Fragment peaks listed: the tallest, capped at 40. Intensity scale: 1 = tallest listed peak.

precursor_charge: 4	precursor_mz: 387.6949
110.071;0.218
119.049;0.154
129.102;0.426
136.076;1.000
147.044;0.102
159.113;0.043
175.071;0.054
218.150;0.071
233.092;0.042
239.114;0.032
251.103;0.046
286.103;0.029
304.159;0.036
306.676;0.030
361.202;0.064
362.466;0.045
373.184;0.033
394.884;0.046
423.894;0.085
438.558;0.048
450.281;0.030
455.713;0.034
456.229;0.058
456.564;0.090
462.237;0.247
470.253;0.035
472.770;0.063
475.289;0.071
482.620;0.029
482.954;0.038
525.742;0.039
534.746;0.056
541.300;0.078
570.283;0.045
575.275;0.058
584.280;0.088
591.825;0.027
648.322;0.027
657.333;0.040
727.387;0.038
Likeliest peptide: YDSTHGKFHGTVKA (confidence 99%)
PTMs: none
Elemental formula: C69H102N20O21
Precursor error: -1.5 ppm
Matched intensity: 57%
Cleavages seen: 9 of 13
From protein: Glyceraldehyde-3-phosphate dehydrogenase (GAPDH, P04406)
Measured neutral mass: 1546.750 Da
Residues the ladder does not order: G6-F8, G10-T11, K13-A14
Marked peaks: imm. H 110.071 | imm. Y 136.076 | y3++ 159.113 | y2 218.150 | int TH 239.114 | a2 251.103 | y6++ 306.676 | y10+++ 361.202 | y11+++ 394.884 | y12+++ 423.894 | y13+++ 462.237 | int HGKF 470.253 | y9++ 472.770 | y5 475.289 | y10++ 541.300 | y11++ 591.825

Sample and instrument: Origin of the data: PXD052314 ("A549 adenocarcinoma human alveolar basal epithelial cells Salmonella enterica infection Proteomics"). The study covers Escherichia coli and Homo sapiens. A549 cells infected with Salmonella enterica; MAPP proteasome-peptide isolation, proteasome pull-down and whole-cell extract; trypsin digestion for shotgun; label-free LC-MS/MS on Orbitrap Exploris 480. Conditions of this sample: strain: A549; material: cells. The peptides were not produced by a protease digestion step. MS2 spectra: HCD, acquired on Orbitrap Exploris 480.